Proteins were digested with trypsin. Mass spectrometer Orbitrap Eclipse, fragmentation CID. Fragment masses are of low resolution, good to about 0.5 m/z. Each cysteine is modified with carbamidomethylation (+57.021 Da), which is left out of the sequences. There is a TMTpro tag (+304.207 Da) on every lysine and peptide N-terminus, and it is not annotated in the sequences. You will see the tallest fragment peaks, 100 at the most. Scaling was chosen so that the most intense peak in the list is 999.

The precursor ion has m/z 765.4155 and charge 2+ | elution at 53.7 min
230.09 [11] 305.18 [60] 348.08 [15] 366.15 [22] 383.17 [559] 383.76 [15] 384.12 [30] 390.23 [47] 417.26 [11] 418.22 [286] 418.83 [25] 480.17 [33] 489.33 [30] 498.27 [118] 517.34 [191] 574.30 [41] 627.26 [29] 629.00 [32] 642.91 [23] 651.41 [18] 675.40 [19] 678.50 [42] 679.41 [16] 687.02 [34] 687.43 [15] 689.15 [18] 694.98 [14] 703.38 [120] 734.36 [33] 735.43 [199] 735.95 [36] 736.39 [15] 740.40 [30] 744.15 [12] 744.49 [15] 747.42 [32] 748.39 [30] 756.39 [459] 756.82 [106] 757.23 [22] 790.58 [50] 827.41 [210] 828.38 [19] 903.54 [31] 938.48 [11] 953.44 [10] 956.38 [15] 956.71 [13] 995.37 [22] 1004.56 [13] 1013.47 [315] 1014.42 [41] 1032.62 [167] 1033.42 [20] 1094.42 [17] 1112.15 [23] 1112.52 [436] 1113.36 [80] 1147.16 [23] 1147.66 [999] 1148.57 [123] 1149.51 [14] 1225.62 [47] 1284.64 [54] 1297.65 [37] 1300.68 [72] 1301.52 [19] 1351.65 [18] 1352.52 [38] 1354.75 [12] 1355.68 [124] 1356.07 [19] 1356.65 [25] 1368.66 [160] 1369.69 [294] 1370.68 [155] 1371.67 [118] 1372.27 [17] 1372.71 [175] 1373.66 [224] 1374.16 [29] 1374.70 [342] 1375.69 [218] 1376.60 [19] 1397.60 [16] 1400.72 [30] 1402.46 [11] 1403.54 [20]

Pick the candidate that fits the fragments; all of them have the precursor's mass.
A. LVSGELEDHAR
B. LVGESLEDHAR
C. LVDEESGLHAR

(B)

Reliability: 99%
Ion assignments: {"y3 +HAR": 383.17, "y4 +D": 498.27, "y5 +E": 627.26, "y6 +L": 740.40, "y7 +S": 827.41, "y9 +GE": 1013.47, "y10 +V": 1112.52, "b1 +L": 418.22, "b2 +V": 517.34, "b3 +G": 574.30, "b4 +E": 703.38, "b5 +S": 790.58, "b6 +L": 903.54, "b7 +E": 1032.62, "b8 +D": 1147.66, "b9 +H": 1284.64, "b10 +A": 1355.68, "y3-NH3": 366.15, "y4-H2O": 480.17, "y5-H2O++": 305.18, "y9-H2O": 995.37, "a1": 390.23, "a2": 489.33, "parent-H2O++": 756.39, "y7 isotope": 828.38, "y9 isotope": 1014.42, "b7 isotope": 1033.42, "y10 isotope": 1113.36, "b8 isotope": 1148.57}